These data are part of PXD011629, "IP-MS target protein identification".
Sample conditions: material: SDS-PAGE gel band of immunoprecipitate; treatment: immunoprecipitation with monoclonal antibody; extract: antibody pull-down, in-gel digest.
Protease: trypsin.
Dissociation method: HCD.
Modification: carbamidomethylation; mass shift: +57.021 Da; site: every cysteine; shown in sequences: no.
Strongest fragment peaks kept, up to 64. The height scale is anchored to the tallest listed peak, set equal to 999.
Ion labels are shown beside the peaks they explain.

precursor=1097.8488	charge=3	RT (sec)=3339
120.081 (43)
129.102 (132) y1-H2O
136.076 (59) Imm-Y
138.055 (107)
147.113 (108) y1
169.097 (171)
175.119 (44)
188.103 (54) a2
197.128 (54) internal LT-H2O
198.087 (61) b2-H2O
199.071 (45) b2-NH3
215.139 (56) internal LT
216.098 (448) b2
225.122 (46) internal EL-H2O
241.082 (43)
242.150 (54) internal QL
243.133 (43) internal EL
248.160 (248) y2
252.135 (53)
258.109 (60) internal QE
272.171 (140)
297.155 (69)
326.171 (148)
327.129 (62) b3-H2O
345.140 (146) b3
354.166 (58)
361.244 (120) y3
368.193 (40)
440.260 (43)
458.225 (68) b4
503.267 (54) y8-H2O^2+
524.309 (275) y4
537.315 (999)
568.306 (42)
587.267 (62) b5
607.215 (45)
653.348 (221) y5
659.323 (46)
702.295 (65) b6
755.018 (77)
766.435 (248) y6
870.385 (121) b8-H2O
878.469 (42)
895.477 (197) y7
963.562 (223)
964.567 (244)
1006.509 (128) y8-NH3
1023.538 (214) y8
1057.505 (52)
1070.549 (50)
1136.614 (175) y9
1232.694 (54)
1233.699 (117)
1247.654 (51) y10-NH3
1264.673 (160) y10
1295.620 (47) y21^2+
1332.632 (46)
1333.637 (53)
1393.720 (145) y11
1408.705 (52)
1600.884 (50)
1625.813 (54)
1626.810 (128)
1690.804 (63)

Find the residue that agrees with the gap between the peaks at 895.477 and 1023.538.
The gap amounts to 128.061; the matching residue is glutamine (Q) at residue mass 128.059.

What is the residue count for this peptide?
The peptide has 27 residues.

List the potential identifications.
NTELEDSVQQM[Oxidation]YTTNQEQLQEIEYLTK 0.99
Probably co-isolated: KPAAGLSAAPVPTAPAAGAPLM[Oxidation]DFGNDFVPPAPR (3+, m/z 1096.57): y1 175.119, y2 272.171, y4 440.260, y5 537.315, b11 963.562, b14 1232.694